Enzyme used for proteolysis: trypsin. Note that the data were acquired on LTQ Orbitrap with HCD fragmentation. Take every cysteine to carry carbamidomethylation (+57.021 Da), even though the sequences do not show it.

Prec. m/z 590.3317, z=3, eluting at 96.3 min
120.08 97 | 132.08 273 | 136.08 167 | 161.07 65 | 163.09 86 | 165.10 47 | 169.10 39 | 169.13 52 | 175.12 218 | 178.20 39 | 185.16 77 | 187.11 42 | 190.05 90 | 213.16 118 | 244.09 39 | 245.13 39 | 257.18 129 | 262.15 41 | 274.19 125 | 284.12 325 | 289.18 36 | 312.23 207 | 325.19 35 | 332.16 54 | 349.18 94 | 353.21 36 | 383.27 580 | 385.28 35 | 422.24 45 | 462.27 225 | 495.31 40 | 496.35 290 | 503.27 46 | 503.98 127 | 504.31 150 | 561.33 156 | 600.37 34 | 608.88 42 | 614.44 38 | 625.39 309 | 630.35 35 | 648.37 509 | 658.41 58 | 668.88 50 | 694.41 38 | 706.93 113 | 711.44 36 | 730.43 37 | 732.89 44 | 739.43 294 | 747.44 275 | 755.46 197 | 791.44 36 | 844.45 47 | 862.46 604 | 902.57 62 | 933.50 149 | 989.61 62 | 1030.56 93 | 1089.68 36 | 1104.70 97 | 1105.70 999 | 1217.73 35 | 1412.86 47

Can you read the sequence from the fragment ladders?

Precursor m/z 590.3317, charge 3+, neutral mass 1767.973 Da.

Reading from the C-terminal end, the y series starts at water plus a proton (19.018):
y1 175.12: +156.10 = R
y2 262.15: +87.03 = S
y3 349.18: +87.03 = S
y4 462.27: +113.09 = L/I
y5 561.33: +99.06 = V
y6 648.37: +87.04 = S
y7 747.44: +99.07 = V
y8 862.46: +115.02 = D
y9 933.50: +71.04 = A
y10 1030.56: +97.06 = P
From the end of the y ladder to the whole peptide (MH+): 738.42 = residues left unassigned

b ions, from the N-terminus, starting at a proton (1.007):
b2 213.16: +212.15 = a gap that could be L/I + V
b3 312.23: +99.07 = V
b4 383.27: +71.04 = A
b5 496.35: +113.08 = L/I
b6 625.39: +129.04 = E
b7 739.43: +114.04 = N

What the steps support is [212.15 Da]VALENPADVSVLSSR; they leave the rest open. L = Leu or Ile.

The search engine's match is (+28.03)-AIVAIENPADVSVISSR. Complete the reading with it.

(+28.03)-AI accounts for the 212.15 gap (calc. 212.152).
Total: 1767.973 Da calculated, 1767.973 Da from the precursor.

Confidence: strong, 90%
Peak labels: internal PA at 169.10, y1 at 175.12, a2 at 185.16, internal VS at 187.11, b2 at 213.16, internal EN at 244.09, y2-NH3 at 245.13, y2 at 262.15, internal PAD at 284.12, b3 at 312.23, y3-NH3 at 332.16, y3 at 349.18, b4 at 383.27, y4 at 462.27, b5 at 496.35, y5 at 561.33, b6 at 625.39, y6-H2O at 630.35, y6 at 648.37, a7 at 711.44, b7 at 739.43, y7 at 747.44, y8-H2O at 844.45, y8 at 862.46, y9 at 933.50, y10 at 1030.56